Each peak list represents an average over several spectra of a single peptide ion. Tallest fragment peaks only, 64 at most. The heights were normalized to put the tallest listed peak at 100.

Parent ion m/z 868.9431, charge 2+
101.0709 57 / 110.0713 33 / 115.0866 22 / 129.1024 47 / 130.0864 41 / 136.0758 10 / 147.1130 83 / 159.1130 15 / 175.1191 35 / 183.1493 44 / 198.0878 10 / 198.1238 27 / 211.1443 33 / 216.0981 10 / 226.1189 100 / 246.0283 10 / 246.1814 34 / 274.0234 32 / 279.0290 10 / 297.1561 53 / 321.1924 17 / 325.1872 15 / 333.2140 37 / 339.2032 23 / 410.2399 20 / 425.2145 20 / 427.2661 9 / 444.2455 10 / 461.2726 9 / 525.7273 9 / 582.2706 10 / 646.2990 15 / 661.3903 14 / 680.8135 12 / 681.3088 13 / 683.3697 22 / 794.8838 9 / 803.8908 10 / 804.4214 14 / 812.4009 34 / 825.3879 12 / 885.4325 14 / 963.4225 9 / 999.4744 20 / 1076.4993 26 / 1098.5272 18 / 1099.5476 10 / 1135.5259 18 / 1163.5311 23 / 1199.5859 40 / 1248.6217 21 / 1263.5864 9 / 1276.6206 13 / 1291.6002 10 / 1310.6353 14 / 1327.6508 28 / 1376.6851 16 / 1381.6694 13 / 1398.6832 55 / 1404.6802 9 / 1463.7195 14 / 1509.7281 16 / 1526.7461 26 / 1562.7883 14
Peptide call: LPQAQTVNSDSLQSVK + a sodium ion in place of a proton (+21.982 Da) (site open)
Conf.: firm
Source protein: Cation efflux system protein CusC (cusC, P77211)
Organism: Escherichia coli
Fragment ions: Q immonium = 101.0709 | y1-H2O = 129.1024 | y1-NH3 = 130.0864 | y1 = 147.1130 | a2 = 183.1493 | int(QS-H2O) = 198.0878 | int(PQ-CO) = 198.1238 | b2 = 211.1443 | int(QS) = 216.0981 | int(PQ) = 226.1189 | y2 = 246.1814 | int(PQA) = 297.1561 | b3-H2O = 321.1924 | y3 = 333.2140 | b3 = 339.2032 | b4 = 410.2399 | int(PQAQ) = 425.2145 | y4-NH3 = 444.2455 | y4 = 461.2726 | y6 = 661.3903 | y15-NH3^2+ = 803.8908 | y15^2+ = 812.4009 | y8 = 885.4325 | y9 = 999.4744 | b10 = 1076.4993 | a11 = 1135.5259 | b11 = 1163.5311 | y11 = 1199.5859 | a12 = 1248.6217 | b12 = 1276.6206 | y12 = 1327.6508 | a13 = 1376.6851 | y13-NH3 = 1381.6694 | y13 = 1398.6832 | b13 = 1404.6802 | y14-NH3 = 1509.7281 | y14 = 1526.7461

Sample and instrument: Taxonomy: Escherichia coli. Fragmentation mode: HCD.